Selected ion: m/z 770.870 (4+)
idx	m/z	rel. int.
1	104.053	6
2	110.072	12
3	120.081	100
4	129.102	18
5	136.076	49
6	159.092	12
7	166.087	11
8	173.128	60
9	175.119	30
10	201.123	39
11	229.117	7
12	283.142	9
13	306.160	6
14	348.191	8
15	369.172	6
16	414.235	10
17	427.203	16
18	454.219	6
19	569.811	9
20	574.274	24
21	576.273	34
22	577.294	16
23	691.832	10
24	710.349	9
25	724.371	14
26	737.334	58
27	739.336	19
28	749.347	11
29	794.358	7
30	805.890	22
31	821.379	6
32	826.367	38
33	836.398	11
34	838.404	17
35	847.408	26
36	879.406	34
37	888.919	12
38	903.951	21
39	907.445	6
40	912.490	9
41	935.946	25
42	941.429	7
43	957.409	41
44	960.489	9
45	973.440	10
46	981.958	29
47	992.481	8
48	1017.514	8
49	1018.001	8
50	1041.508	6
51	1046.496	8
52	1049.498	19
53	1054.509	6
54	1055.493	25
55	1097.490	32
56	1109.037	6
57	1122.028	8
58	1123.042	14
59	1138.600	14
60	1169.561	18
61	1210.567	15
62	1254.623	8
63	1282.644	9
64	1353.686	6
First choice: KGDIYFNSGDLLM(+15.99)IDRENFVYFHDR, 0.99
Mods: oxidation on M13
Formula: C139H202N36O42S
Theoretical neutral mass: 3079.4498 Da
Matched intensity: 59%
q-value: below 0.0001
Protein: Long-chain fatty acid transport protein 2 (Slc27a2, O35488)
Taxon: Mus musculus
Neutral mass: 3079.451 Da
Matched peaks: 175.119 y1, 427.203 y3, 574.274 y4, 737.334 y5, 369.172 y5²⁺, 836.398 y6, 691.832 y10²⁺, 749.347 y11²⁺, 805.890 y12²⁺, 879.406 y13²⁺, 935.946 y14²⁺, 1122.028 y18²⁺, 414.235 b4, 577.294 b5, 724.371 b6, 838.404 b7, 1097.490 b10, 1210.567 b11, 992.481 b17²⁺, 1049.498 b18²⁺, 1123.042 b19²⁺, 847.408 y13-CH4SO²⁺, 903.951 y14-CH4SO²⁺, 283.142 b3-H2O, 821.379 b7-NH3, 454.219 b8-H2O²⁺, 201.123 DI-CO internal, 229.117 DI internal, 104.053 immonium M, 110.072 immonium H, 120.081 immonium F, 136.076 immonium Y

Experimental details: Origin (species): Mus musculus. Sample conditions: genotype: wild type; material: intestine; extract: integral membrane fraction (carbonate-extracted); time: adult. Proteolysis: trypsin.